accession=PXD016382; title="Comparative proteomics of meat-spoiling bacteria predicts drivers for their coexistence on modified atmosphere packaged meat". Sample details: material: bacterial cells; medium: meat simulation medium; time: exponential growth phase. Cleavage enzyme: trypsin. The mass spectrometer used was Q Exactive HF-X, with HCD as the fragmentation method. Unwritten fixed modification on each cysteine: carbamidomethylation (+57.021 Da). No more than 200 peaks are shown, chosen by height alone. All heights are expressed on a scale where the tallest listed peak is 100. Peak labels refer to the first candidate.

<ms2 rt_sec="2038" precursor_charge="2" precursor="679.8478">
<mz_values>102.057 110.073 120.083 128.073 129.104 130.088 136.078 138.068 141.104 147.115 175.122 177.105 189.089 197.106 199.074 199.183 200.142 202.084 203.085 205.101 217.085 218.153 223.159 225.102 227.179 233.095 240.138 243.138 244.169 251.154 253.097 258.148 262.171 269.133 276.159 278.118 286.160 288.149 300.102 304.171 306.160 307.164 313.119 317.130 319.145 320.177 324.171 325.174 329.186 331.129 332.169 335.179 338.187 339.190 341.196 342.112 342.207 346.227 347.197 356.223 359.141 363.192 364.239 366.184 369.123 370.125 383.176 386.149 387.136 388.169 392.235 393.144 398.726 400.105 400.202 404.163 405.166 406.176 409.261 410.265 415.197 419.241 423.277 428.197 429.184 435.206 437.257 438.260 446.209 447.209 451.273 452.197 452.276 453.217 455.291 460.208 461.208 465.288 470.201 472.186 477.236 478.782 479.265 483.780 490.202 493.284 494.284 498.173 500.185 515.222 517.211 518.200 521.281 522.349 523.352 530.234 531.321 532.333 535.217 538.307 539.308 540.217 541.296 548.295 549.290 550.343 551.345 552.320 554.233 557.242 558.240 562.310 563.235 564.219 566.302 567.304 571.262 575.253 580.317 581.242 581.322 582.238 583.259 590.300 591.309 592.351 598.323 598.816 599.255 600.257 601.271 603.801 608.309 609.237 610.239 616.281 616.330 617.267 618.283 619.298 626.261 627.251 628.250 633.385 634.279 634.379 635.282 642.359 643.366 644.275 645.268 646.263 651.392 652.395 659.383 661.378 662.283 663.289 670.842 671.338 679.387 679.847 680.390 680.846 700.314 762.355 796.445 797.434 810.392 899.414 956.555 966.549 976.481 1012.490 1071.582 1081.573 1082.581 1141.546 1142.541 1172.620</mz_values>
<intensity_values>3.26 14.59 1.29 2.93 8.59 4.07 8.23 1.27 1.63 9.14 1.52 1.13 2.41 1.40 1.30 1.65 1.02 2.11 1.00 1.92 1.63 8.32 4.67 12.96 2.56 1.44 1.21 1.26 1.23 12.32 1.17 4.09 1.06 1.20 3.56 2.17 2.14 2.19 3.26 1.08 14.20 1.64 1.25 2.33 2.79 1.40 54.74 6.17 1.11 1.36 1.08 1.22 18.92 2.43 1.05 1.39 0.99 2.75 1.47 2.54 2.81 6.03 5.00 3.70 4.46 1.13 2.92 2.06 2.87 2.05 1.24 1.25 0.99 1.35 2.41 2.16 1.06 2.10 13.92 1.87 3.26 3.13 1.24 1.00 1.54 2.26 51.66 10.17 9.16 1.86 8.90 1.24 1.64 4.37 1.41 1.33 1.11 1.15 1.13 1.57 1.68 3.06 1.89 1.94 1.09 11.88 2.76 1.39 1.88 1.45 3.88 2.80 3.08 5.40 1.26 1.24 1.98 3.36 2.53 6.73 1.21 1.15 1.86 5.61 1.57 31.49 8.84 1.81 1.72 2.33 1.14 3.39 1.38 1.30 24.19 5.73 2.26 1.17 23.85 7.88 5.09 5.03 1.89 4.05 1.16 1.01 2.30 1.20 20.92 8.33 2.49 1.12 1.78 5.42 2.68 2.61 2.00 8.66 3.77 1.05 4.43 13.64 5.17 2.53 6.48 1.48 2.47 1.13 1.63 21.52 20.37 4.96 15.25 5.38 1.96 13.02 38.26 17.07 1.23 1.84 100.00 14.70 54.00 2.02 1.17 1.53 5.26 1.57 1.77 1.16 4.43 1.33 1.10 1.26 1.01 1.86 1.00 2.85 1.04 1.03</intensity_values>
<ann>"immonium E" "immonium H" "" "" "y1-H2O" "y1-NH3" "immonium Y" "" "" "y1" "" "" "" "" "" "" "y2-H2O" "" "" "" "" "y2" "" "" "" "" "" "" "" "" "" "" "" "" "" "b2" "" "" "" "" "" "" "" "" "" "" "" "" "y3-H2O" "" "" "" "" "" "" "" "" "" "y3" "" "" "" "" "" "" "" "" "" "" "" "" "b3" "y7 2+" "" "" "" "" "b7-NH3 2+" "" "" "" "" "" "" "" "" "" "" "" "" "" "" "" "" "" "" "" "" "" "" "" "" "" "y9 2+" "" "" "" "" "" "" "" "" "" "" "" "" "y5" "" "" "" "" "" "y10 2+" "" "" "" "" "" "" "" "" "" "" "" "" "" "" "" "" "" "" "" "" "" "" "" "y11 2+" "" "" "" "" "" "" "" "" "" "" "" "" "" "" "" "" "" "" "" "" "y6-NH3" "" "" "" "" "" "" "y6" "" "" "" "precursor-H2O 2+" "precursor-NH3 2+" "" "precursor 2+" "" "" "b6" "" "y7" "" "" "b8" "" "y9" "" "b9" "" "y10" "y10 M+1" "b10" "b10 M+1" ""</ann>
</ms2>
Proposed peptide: YNDGIHQALEAK
Assignment confidence: high, 90%
PTMs: none
Elemental formula: C59H91N17O20
Share of listed intensity explained: 10%
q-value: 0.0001
Source protein: Protein translocase subunit SecA (secA, A0A2X0Q177)
Position in protein: 323-334
Observed mass: 1357.681 Da